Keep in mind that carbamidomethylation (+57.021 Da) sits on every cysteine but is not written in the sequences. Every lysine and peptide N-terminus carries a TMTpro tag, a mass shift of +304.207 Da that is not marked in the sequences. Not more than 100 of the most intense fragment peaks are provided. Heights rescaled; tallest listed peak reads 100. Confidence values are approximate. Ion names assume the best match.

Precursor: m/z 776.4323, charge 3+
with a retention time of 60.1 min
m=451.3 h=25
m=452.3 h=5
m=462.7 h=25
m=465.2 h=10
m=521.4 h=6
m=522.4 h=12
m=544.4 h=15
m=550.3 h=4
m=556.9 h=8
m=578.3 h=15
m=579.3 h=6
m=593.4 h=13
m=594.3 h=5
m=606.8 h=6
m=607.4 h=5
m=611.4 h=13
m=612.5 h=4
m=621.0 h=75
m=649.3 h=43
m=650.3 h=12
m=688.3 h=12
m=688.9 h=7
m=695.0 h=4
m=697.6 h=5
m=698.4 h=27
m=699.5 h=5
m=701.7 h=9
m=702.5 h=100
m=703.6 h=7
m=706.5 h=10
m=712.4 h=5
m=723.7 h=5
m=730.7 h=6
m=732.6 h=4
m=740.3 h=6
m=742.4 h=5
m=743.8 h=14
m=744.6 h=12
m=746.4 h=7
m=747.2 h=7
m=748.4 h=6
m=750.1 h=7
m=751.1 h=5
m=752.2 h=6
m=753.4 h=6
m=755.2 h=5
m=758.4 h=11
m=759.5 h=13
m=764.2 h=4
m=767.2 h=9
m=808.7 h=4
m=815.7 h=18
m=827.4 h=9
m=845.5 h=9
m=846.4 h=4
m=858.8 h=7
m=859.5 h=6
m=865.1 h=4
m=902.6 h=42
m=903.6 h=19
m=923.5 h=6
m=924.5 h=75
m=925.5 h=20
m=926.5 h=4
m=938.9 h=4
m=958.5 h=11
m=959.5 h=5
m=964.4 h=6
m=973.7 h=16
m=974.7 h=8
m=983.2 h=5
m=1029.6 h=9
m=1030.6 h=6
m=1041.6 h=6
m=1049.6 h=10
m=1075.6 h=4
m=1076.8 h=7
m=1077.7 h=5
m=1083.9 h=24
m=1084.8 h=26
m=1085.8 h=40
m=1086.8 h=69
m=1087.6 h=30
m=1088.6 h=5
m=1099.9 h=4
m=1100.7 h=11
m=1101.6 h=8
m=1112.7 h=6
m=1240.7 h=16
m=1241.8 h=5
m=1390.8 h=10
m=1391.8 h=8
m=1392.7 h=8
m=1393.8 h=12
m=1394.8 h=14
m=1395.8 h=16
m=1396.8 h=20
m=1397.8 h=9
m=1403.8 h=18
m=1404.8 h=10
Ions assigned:
451.3	y1 +K
611.4	y2 +C
698.4	y3 +S
827.4	y4 +E
924.5	y5 +P
1087.6	y6 +Y
544.4	y6²⁺
1041.6	b6
521.4	b6²⁺
1112.7	b7 +A
556.9	b7²⁺
1240.7	b8 +Q
621.0	b8²⁺
1403.8	b9 +Y
702.5	b9²⁺
815.7	b11²⁺ +PE
593.4	y2-H2O
452.3	y1 iso1
612.5	y2 iso1
699.5	y3 iso1
925.5	y5 iso1
1088.6	y6 iso1
1241.8	b8 iso1
1404.8	b9 iso1
Proposed peptide: VRPWVVAQYPESCK
Confidence in the match: 99%
Other possibilities: -
Modifications: only the fixed ones
Calculated monoisotopic mass: 2326.2753 Da
Precursor error: -0.1 ppm
Bond coverage: 8 of 13
From protein: Zinc finger and SCAN domain-containing protein 18 (ZSCAN18, Q8TBC5)
Location: 105-118
Neutral mass: 2326.275 Da

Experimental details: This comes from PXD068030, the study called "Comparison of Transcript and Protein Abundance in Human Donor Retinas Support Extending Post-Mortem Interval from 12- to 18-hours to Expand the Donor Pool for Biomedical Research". Sample origin: Homo sapiens. Proteins were digested with trypsin. Spectra were recorded on Orbitrap Eclipse using CID fragmentation. Expect fragment mass errors of up to 0.5 m/z.